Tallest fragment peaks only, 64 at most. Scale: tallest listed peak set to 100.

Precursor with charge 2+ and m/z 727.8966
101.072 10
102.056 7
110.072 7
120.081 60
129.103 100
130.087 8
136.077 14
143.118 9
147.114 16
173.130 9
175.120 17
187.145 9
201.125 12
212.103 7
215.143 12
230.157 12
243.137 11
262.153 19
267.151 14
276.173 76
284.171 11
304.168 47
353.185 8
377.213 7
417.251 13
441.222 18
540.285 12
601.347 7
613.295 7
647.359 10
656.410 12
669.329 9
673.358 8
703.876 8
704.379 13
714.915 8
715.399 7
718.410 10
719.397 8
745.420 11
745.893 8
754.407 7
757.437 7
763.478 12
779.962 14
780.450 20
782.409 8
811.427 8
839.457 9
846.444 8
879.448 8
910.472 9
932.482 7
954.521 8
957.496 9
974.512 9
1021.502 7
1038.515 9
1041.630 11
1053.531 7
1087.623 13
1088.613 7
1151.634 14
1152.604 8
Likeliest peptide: [+57.0215]-VFLQQLEVFM[+15.9949]K
Reliability: 0.70
Precursor neutral mass: 1453.779 Da
Ions assigned:
* 129.103 = a1
* 276.173 = a2
* 120.081 = F immonium
* 304.168 = b2
* 441.222 = y3
* 147.114 = y1
* 1151.634 = y9
* 417.251 = b3
* 1087.623 = y9-CH4SO
* 540.285 = y4
* 718.410 = y6-CH4SO
* 101.072 = Q immonium
* 669.329 = y5
* 1038.515 = y8
* 910.472 = y7
* 782.409 = y6
* 130.087 = y1-NH3
* 673.358 = b5
* 102.056 = E immonium
* 1021.502 = y8-NH3

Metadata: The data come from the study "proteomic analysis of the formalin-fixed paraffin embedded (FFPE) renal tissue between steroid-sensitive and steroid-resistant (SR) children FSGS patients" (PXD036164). Sample: Homo sapiens. The sample: material: kidney biopsy, formalin-fixed paraffin-embedded; clinical group: focal segmental glomerulosclerosis (children). The sample was digested using trypsin. Spectra were acquired by HCD fragmentation; the instrument was Q Exactive HF.